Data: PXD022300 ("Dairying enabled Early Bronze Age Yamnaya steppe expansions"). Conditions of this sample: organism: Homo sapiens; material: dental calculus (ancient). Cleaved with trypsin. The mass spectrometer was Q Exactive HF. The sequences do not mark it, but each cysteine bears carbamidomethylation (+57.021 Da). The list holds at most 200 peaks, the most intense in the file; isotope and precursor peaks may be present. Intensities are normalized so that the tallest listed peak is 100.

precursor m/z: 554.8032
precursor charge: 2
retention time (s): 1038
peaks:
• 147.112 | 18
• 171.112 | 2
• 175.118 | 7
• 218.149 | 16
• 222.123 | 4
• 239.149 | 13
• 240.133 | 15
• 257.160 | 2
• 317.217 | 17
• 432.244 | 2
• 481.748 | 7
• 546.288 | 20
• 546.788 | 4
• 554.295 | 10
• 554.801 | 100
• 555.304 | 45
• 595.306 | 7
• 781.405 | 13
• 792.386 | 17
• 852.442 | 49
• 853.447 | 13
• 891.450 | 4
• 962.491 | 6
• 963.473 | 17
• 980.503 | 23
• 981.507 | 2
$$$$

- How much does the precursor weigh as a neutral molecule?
  A neutral mass of 1107.592 Da follows from (m/z − 1.00728) × 2.

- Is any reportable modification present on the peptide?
  No, none to report.

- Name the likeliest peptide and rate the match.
  KQASVYDVAK [high]

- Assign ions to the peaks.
  147.11  y1
218.15  y2
317.22  y3
432.24  y4
595.31  y5
781.41  y7
852.44  y8
980.50  y9
257.16  b2
792.39  b7
891.45  b8
962.49  b9
481.75  b9++
963.47  y9-NH3
239.15  b2-H2O
240.13  b2-NH3
546.29  parent-NH3++
554.80  parent++
171.11  int(VA)
546.79  parent-NH3++ iso1
555.30  parent++ iso1
853.45  y8 iso1
981.51  y9 iso1